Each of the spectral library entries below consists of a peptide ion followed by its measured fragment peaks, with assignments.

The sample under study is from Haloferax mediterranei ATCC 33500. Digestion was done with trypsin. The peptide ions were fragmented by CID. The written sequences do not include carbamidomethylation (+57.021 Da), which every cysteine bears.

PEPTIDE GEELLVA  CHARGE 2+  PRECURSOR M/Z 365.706
56.048 4
70.065 21
72.081 63 imm. V
74.086 3
86.096 42 imm. L/I
87.096 7
90.056 39 y1
120.083 5
127.073 3
141.065 8
144.102 5
147.111 5
158.089 4
169.135 3
175.118 9
185.165 59
187.071 18 b2
189.123 12 y2
190.097 4
197.128 7
200.101 3
207.032 2
211.131 5
213.159 55
214.160 7
225.145 2
243.134 3
259.096 4
259.658 95
271.642 3
287.180 4
305.160 5
316.112 14 b3
322.187 21
345.227 3
356.216 6 ELL internal
360.507 4
368.613 4
371.222 4
381.211 3
384.178 2
399.218 2
411.189 4 b4-18
413.239 3
420.692 3
421.247 2
429.196 14 b4
483.237 2
496.235 6
501.280 7
514.286 4 a5
517.849 3
518.309 100
520.284 2
524.275 2 b5-18
528.257 3
542.286 13 b5
545.681 4
586.371 3
605.327 2
613.346 3
631.390 3
641.351 2 b6
644.224 2
ID confidence: good

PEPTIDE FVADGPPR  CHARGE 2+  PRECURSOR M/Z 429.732
70.063 22 imm. P
72.080 26 imm. V
84.080 9
86.097 16
101.032 10
102.066 9
103.054 7
120.079 84 imm. F
171.111 12 VA internal
175.115 14
200.102 13
214.619 8
217.341 5
219.148 100 a2
224.589 12
226.954 4
246.175 7
247.143 82 b2
248.135 17
250.066 11
259.140 16
272.167 17 y2
273.198 5
280.076 5
299.171 10
299.495 20
302.198 4
313.656 13
314.696 6
314.745 21
342.898 4
348.157 5
354.669 18
355.052 5
367.825 8
369.221 5 y3
371.240 5
372.170 10
377.691 10
381.170 9
382.169 8
394.815 11
399.178 5
409.608 15
414.862 12
416.503 4
423.535 18
426.243 28 y4
427.253 16
469.224 7
497.166 5
516.249 8
541.270 28 y5
541.682 4
544.744 18
546.233 12
556.808 5
579.288 11
594.294 12 y6-18
606.272 11
612.308 53 y6
657.414 5
688.362 10
712.372 4
ID confidence: good